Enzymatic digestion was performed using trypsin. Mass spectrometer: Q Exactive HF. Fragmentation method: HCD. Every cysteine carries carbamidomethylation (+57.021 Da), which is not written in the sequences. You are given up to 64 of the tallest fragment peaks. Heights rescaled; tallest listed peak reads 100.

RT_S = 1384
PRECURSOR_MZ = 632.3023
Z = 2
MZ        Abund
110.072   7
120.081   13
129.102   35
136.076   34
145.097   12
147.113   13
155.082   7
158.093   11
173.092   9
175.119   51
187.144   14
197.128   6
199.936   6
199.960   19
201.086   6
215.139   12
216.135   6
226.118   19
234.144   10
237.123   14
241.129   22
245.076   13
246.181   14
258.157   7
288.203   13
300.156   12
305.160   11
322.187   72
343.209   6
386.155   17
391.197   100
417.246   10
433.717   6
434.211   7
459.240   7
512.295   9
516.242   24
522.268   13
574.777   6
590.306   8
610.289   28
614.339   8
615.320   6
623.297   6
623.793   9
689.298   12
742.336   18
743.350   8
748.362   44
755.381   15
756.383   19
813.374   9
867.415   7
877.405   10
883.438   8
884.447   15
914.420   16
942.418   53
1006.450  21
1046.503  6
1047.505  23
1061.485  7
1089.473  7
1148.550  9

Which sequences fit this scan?
1) TREEPEAEFR (99%)

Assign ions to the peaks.
120.081: imm. F, 158.093: y(1)-NH3, 175.119: y(1), 241.129: b(2)-NH3, 258.157: b(2), 305.160: y(2)-NH3, 322.187: y(2), 516.242: b(4), 522.268: y(4), 623.297: prec-H2O++, 623.793: prec-NH3++, 742.336: b(6), 748.362: y(6), 813.374: b(7), 877.405: y(7), 914.420: a(8), 942.418: b(8), 1006.450: y(8)

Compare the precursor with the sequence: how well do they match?
Calculation gives m/z 632.3018, hence an error of +0.7 ppm.

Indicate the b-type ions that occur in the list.
b2, b4, b6, b7 and b8.

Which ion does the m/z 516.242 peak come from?
For m/z 516.242, the assignment is b(4): the first 4 residues (TREE), charge 1+.